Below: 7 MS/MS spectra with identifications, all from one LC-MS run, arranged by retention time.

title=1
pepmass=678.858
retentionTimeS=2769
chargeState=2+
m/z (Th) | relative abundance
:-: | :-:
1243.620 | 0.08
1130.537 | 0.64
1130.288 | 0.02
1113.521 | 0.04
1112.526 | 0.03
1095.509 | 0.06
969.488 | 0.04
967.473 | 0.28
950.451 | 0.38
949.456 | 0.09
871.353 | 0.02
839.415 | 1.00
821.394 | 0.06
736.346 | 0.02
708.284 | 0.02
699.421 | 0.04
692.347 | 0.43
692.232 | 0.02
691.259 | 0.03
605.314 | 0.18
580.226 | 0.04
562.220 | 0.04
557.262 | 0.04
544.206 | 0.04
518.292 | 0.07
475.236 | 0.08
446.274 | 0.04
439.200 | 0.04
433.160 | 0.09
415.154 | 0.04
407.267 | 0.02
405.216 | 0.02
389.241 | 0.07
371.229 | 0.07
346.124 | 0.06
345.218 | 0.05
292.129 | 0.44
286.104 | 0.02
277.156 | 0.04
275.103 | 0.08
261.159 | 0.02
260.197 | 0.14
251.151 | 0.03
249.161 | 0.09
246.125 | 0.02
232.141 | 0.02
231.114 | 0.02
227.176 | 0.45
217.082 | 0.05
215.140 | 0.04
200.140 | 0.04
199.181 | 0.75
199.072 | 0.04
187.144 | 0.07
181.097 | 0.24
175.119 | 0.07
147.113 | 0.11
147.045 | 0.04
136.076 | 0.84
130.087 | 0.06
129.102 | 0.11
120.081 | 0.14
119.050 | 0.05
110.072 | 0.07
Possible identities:
1. LLYQFSSEELK, 0.99
Calculated monoisotopic mass: 1355.6973 Da; Order taken from the database: Q4-F5, S7-E8
Marked peaks: 120.081 -> imm(F) | 129.102 -> y1-H2O | 130.087 -> y1-NH3 | 136.076 -> imm(Y) | 147.113 -> y1 | 199.072 -> internal-SE-H2O | 199.181 -> a2 | 217.082 -> internal-SE | 227.176 -> b2 | 249.161 -> internal-LY-CO | 260.197 -> y2 | 277.156 -> internal-LY | 292.129 -> internal-YQ | 346.124 -> internal-SEE | 371.229 -> y3-H2O | 389.241 -> y3 | 405.216 -> internal-LYQ | 433.160 -> internal-SSEE | 439.200 -> internal-YQF | 475.236 -> y8-H2O++ | 557.262 -> y9-NH3++ | 605.314 -> y5 | 692.347 -> y6 | 949.456 -> y8-H2O | 967.473 -> y8 | 1112.526 -> y9-H2O | 1113.521 -> y9-NH3 | 1130.537 -> y9 | 1243.620 -> y10

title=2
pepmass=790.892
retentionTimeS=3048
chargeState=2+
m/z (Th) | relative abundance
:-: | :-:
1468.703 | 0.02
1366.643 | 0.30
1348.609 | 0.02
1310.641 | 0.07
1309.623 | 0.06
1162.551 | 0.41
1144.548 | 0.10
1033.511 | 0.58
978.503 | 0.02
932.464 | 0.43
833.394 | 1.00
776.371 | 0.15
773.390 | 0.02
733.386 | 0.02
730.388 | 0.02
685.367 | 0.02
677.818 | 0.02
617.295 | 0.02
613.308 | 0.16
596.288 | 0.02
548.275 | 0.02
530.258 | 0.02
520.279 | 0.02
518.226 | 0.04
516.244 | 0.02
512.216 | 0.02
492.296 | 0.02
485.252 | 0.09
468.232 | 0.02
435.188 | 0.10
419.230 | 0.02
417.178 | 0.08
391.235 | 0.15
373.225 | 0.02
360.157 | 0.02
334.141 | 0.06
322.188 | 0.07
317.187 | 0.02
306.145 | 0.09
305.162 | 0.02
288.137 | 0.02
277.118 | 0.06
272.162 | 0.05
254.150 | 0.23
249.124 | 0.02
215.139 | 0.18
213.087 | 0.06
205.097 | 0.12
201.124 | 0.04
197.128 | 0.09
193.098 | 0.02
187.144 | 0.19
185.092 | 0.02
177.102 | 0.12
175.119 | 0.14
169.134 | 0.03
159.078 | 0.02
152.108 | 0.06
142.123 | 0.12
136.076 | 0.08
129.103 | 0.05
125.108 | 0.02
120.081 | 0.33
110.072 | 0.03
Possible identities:
1. LTGFETVGYQYFR, 0.99
Calculated monoisotopic mass: 1579.7671 Da; Order taken from the database: L1-T2
Marked peaks: 120.081 -> imm(F) | 136.076 -> imm(Y) | 159.078 -> internal-TG | 175.119 -> y1 | 177.102 -> internal-GF-CO | 187.144 -> a2 | 197.128 -> b2-H2O | 201.124 -> internal-TV | 205.097 -> internal-GF | 215.139 -> b2 | 249.124 -> internal-FE-CO | 254.150 -> b3-H2O | 272.162 -> b3 | 277.118 -> internal-FE | 288.137 -> internal-TGF-H2O | 305.162 -> y2-NH3 | 306.145 -> internal-TGF | 322.188 -> y2 | 334.141 -> internal-GFE | 391.235 -> a4 | 419.230 -> b4 | 435.188 -> internal-TGFE | 485.252 -> y3 | 512.216 -> internal-GYQY | 520.279 -> a5 | 530.258 -> b5-H2O | 548.275 -> b5 | 596.288 -> y4-NH3 | 613.308 -> y4 | 776.371 -> y5 | 833.394 -> y6 | 932.464 -> y7 | 1033.511 -> y8 | 1144.548 -> y9-H2O | 1162.551 -> y9 | 1309.623 -> y10 | 1366.643 -> y11

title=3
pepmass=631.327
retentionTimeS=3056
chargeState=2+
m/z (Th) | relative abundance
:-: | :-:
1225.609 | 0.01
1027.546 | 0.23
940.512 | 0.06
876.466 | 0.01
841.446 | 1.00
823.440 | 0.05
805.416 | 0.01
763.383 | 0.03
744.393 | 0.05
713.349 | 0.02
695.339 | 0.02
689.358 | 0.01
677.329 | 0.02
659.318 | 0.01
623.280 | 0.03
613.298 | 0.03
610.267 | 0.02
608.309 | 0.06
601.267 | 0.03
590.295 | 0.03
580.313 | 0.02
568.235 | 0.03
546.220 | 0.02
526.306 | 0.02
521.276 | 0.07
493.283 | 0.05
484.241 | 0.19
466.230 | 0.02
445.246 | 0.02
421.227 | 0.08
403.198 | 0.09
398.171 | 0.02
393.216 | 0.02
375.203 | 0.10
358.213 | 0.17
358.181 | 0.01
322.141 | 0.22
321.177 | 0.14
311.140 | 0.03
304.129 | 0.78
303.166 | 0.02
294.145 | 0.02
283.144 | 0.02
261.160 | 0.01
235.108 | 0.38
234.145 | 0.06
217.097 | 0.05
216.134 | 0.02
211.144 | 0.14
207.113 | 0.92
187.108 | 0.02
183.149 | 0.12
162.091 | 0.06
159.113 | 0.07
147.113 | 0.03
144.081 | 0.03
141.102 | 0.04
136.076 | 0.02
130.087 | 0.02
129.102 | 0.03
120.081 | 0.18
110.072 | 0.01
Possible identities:
1. SFSVPIFYSSK, 0.99
Calculated monoisotopic mass: 1260.6390 Da; Order taken from the database: S1-F2, I6-F7
Marked peaks: 120.081 -> imm(F) | 129.102 -> y1-H2O | 130.087 -> y1-NH3 | 136.076 -> imm(Y) | 147.113 -> y1 | 159.113 -> internal-SV-CO | 183.149 -> internal-PI-CO | 187.108 -> internal-SV | 207.113 -> a2 | 211.144 -> internal-PI | 216.134 -> y2-H2O | 217.097 -> b2-H2O | 234.145 -> y2 | 235.108 -> b2 | 261.160 -> internal-IF | 283.144 -> internal-FY-CO | 294.145 -> a3 | 303.166 -> y3-H2O | 304.129 -> b3-H2O | 311.140 -> internal-FY | 321.177 -> y3 | 322.141 -> b3 | 358.213 -> internal-PIF | 398.171 -> internal-FYS | 403.198 -> b4-H2O | 421.227 -> y7++ | 466.230 -> y4-H2O | 484.241 -> y4 | 521.276 -> internal-PIFY | 608.309 -> internal-PIFYS | 613.298 -> y5-H2O | 695.339 -> internal-PIFYSS | 744.393 -> y6 | 823.440 -> y7-H2O | 841.446 -> y7 | 940.512 -> y8 | 1027.546 -> y9

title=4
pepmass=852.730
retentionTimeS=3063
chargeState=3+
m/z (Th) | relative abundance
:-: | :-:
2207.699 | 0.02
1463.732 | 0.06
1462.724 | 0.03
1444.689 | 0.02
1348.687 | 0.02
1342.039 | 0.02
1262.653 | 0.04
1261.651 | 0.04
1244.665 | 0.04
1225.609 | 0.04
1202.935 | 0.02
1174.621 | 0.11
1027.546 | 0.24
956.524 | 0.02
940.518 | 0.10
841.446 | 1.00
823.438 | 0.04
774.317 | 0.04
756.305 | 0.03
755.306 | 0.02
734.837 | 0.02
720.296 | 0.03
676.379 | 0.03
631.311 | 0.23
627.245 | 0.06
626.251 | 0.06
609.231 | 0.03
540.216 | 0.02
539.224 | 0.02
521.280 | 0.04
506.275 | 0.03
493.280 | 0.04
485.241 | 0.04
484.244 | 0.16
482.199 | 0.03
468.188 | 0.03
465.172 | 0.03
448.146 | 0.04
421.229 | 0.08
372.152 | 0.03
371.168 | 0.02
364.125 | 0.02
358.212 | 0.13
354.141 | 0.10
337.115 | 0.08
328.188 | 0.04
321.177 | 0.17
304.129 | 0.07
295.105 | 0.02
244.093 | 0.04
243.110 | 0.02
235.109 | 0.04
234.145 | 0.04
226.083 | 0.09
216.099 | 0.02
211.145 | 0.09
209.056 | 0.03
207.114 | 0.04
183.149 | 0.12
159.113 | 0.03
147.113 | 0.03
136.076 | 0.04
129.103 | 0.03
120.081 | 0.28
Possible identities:
1. ENQQGSFSSQGGSSFSVPIFYSSK as its M+1 isotope, 0.90
Calculated monoisotopic mass: 2554.1612 Da; Order taken from the database: E1-N2, Q4-Q10, P18-I19
Marked peaks: 120.081 -> imm(F) | 129.103 -> y1-H2O | 136.076 -> imm(Y) | 147.113 -> y1 | 183.149 -> internal-PI-CO | 207.114 -> internal-SF-CO | 211.145 -> internal-PI | 216.099 -> a2 | 226.083 -> b2-H2O | 234.145 -> y2 | 235.109 -> internal-SF | 243.110 -> internal-NQ | 244.093 -> b2 | 321.177 -> y3 | 354.141 -> b3-H2O | 358.212 -> internal-PIF | 371.168 -> internal-NQQ | 372.152 -> b3 | 421.229 -> y7++ | 482.199 -> b4-H2O | 484.244 -> y4 | 521.280 -> internal-PIFY | 539.224 -> b5-H2O | 626.251 -> b6-H2O | 627.245 -> b6-NH3 | 631.311 -> y5 | 774.317 -> b7-NH3 | 823.438 -> y7-H2O | 841.446 -> y7 | 940.518 -> y8 | 1027.546 -> y9 | 1174.621 -> y10 | 1261.651 -> y11 | 1262.653 -> y11 13C | 1348.687 -> y12 | 1462.724 -> y14 | 1463.732 -> y14 13C

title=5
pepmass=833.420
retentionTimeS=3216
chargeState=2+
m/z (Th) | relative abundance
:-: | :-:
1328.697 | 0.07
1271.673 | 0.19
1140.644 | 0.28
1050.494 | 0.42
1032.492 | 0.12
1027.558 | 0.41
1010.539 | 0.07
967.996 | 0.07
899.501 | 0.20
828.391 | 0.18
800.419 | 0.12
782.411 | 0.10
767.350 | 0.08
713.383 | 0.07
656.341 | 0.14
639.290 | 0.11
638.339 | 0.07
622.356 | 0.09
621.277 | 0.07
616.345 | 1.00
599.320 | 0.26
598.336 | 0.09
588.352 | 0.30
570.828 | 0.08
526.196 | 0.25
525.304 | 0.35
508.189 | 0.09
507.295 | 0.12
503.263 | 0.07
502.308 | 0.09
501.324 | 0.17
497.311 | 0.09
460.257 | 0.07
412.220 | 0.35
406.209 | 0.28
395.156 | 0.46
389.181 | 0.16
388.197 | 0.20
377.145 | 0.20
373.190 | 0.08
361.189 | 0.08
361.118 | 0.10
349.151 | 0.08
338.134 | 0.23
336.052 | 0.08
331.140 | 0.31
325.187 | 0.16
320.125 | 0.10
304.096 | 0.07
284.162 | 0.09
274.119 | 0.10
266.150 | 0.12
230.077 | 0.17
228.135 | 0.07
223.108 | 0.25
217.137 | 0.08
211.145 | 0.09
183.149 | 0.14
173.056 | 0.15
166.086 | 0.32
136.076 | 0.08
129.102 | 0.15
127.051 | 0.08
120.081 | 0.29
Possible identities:
1. KYNPIPSVQLMGN(deam)GF, 0.99
Calculated monoisotopic mass: 1664.8232 Da; Order taken from the database: K1-N3, P6-V8
Marked peaks: 120.081 -> imm(F) | 136.076 -> imm(Y) | 166.086 -> y1 | 173.056 -> internal-GN(deam) | 183.149 -> internal-PI-CO | 211.145 -> internal-PI | 223.108 -> y2 | 228.135 -> internal-VQ | 230.077 -> internal-GN(deam)G | 266.150 -> internal-PSV-H2O | 284.162 -> internal-PSV | 304.096 -> internal-MGN(deam) | 320.125 -> y3-H2O | 325.187 -> internal-NPI | 338.134 -> y3 | 361.118 -> internal-MGN(deam)G | 373.190 -> internal-QLM | 377.145 -> y4-H2O | 388.197 -> b3-H2O | 389.181 -> b3-NH3 | 395.156 -> y4 | 406.209 -> b3 | 412.220 -> internal-PSVQ | 503.263 -> b4 | 525.304 -> internal-PSVQL | 526.196 -> y5 | 570.828 -> b10++ | 588.352 -> a5 | 598.336 -> b5-H2O | 599.320 -> b5-NH3 | 616.345 -> b5 | 622.356 -> internal-PIPSVQ | 656.341 -> b12-NH3++ | 782.411 -> b7-H2O | 899.501 -> b8 | 1010.539 -> b9-NH3 | 1027.558 -> b9 | 1032.492 -> y10-H2O | 1050.494 -> y10 | 1140.644 -> b10 | 1271.673 -> b11 | 1328.697 -> b12

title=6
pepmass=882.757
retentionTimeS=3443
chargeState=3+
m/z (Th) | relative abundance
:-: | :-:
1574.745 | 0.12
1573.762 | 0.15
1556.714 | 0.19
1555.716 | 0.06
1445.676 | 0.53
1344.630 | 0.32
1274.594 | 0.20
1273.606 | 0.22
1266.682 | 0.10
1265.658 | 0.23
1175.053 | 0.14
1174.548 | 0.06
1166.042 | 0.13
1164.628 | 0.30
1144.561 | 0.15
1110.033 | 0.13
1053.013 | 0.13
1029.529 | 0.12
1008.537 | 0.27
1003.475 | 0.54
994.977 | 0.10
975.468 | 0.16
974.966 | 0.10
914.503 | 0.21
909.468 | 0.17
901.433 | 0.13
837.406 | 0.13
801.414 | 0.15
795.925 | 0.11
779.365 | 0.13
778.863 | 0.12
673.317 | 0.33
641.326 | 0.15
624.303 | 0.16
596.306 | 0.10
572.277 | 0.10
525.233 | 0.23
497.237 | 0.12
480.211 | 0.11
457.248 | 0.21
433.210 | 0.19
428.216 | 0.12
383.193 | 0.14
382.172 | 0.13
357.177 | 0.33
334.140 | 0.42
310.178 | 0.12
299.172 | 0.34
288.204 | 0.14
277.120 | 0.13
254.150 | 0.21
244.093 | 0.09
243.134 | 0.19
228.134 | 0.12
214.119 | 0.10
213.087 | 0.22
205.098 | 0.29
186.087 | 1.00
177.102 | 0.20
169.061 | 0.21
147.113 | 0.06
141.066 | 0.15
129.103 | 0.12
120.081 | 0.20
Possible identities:
1. ANLENVGFEVQTAEDDLKTDFYK, 0.99
Calculated monoisotopic mass: 2645.2497 Da; Order taken from the database: A1-N2, E9-V10
Marked peaks: 120.081 -> imm(F) | 129.103 -> y1-H2O | 147.113 -> y1 | 169.061 -> b2-NH3 | 177.102 -> internal-GF-CO | 186.087 -> b2 | 205.098 -> internal-GF | 214.119 -> internal-NV | 228.134 -> internal-NL | 243.134 -> internal-LE | 244.093 -> internal-EN | 277.120 -> internal-FE | 299.172 -> b3 | 310.178 -> y2 | 334.140 -> internal-GFE | 357.177 -> internal-NLE | 428.216 -> b4 | 433.210 -> internal-VGFE | 457.248 -> y3 | 525.233 -> b5-NH3 | 572.277 -> y4 | 624.303 -> b6-NH3 | 641.326 -> b6 | 673.317 -> y5 | 778.863 -> y13-NH3++ | 779.365 -> y13-NH3++ 13C | 801.414 -> y6 | 901.433 -> y15++ | 914.503 -> y7 | 974.966 -> y16++ | 975.468 -> y16++ 13C | 994.977 -> y17-NH3++ | 1003.475 -> y17++ | 1029.529 -> y8 | 1053.013 -> y18++ | 1110.033 -> y19++ | 1144.561 -> y9 | 1166.042 -> y20-NH3++ | 1174.548 -> y20++ | 1175.053 -> y20++ 13C | 1273.606 -> y10 | 1344.630 -> y11 | 1445.676 -> y12 | 1555.716 -> y13-H2O | 1556.714 -> y13-NH3 | 1573.762 -> y13

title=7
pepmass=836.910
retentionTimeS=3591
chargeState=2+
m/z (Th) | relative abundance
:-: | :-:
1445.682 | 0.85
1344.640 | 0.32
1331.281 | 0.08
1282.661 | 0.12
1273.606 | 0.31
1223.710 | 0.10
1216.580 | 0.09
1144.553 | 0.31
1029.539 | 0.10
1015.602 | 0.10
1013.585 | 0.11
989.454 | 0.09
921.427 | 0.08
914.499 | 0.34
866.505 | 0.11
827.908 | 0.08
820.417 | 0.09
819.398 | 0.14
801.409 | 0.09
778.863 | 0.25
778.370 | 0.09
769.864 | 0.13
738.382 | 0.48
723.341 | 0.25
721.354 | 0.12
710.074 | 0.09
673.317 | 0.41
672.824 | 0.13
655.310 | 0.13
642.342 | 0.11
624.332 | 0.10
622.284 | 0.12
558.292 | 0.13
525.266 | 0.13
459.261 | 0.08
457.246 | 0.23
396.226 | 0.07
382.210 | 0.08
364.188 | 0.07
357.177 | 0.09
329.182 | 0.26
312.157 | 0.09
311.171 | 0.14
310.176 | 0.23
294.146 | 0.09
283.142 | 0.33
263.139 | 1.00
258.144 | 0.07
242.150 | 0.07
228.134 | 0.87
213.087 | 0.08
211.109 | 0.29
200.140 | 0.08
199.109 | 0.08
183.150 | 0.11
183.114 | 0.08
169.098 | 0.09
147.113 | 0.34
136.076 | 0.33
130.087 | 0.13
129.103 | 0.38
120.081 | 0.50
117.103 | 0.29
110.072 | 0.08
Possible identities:
1. VQTAEDDLKTDFYK, 0.99
Calculated monoisotopic mass: 1671.7992 Da; Order taken from the database: V1-Q2, T10-D11
Marked peaks: 120.081 -> imm(F) | 129.103 -> y1-H2O | 130.087 -> y1-NH3 | 136.076 -> imm(Y) | 147.113 -> y1 | 200.140 -> a2 | 211.109 -> b2-NH3 | 228.134 -> b2 | 310.176 -> y2 | 311.171 -> b3-H2O | 312.157 -> b3-NH3 | 329.182 -> b3 | 382.210 -> b4-H2O | 457.246 -> y3 | 655.310 -> y5-H2O | 672.824 -> y11++ | 673.317 -> y5 | 723.341 -> y12++ | 778.370 -> y13-H2O++ | 778.863 -> y13-NH3++ | 801.409 -> y6 | 827.908 -> prec-H2O++ | 914.499 -> y7 | 1029.539 -> y8 | 1144.553 -> y9 | 1216.580 -> b11 | 1273.606 -> y10 | 1344.640 -> y11 | 1445.682 -> y12

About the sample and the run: The sample comes from Homo sapiens. The data were collected using HCD fragmentation.